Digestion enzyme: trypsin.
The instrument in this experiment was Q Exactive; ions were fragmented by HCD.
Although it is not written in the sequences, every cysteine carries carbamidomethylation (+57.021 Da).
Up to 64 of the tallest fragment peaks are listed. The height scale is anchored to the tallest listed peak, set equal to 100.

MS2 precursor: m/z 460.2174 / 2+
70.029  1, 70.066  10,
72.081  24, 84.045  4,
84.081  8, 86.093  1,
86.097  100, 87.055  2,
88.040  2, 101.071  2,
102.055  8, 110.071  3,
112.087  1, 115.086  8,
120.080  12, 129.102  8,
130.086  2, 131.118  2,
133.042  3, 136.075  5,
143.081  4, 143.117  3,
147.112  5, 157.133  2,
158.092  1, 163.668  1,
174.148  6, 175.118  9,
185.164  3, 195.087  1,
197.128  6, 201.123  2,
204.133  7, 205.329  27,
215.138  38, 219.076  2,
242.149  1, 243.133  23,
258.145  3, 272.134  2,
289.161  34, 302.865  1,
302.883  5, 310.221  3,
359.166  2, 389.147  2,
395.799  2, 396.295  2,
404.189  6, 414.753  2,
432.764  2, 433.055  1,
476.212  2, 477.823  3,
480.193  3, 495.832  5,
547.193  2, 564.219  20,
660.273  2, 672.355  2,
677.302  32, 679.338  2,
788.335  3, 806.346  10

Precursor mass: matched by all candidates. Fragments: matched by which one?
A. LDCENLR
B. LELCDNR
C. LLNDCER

Candidate B, LELCDNR.

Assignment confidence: 99%
Peak labels:
immonium E-H2O	84.045
immonium L/I	86.097
immonium N	87.055
immonium D	88.040
immonium E	102.055
immonium R-NH3	112.087
immonium C(cam)	133.042
y1-NH3	158.092
y1	175.118
a2	215.138
b2	243.133
y2-NH3	272.134
y2	289.161
int. LCD	389.147
y3	404.189
y4-NH3	547.193
y4	564.219
y5-NH3	660.273
y5	677.302
y6-H2O	788.335
y6	806.346